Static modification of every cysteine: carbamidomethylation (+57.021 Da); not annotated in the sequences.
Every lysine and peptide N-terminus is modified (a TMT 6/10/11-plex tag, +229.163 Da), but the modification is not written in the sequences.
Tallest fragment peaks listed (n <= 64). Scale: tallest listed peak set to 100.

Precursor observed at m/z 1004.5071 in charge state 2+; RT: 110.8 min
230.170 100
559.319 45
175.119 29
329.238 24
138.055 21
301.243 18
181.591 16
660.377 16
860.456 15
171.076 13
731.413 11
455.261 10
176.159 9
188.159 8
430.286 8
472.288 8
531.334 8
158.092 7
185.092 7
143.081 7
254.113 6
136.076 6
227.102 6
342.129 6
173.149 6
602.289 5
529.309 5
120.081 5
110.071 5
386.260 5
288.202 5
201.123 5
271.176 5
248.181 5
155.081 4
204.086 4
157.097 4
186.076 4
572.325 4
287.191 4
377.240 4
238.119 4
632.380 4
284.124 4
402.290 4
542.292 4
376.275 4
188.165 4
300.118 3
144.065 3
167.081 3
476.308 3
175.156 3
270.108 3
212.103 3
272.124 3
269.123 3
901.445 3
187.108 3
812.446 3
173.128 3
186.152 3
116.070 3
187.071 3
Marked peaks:
| m/z | ion |
|---|---|
| 175.119 | y1 |
| 288.202 | y2 |
| 472.288 | y4 |
| 559.319 | y5 |
| 329.238 | b1 |
| 430.286 | b2 |
| 531.334 | b3 |
| 660.377 | b4 |
| 731.413 | b5 |
| 860.456 | b6 |
| 158.092 | y1-NH3 |
| 271.176 | y2-NH3 |
| 455.261 | y4-NH3 |
| 542.292 | y5-NH3 |
| 301.243 | a1 |
| 402.290 | a2 |
| 632.380 | a4 |
| 254.113 | internal SPS-H2O |
| 272.124 | internal SPS |
| 300.118 | internal DSP |
| 342.129 | internal PED |
| 120.081 | F immonium |
| 230.170 | tag ion |
Rank 1: VTTEAEFTPEDSPSIR
Conf.: 99%
Modifications: only the fixed ones | Formula: C84[13C]4H139N20[15N]O32 | Monoisotopic mass: 2007.0000 Da | Explained intensity: 61% | Backbone bonds with an ion: 10 of 15 | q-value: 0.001 | Measured neutral mass: 2007.000 Da | Residues the ladder does not order: F7-D11, P13-S14

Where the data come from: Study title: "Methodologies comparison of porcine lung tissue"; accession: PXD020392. Sample origin: Sus scrofa domesticus. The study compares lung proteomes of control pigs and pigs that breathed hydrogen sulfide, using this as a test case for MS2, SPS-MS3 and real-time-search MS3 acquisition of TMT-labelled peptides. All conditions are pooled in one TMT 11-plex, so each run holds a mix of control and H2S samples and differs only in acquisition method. Recorded for this sample: material: lung tissue; tmt mix: control and hydrogen sulfide inhalation lung samples; fraction: fraction 4. Digestion: trypsin. Fragment spectra were generated by HCD and measured on Orbitrap Fusion Lumos.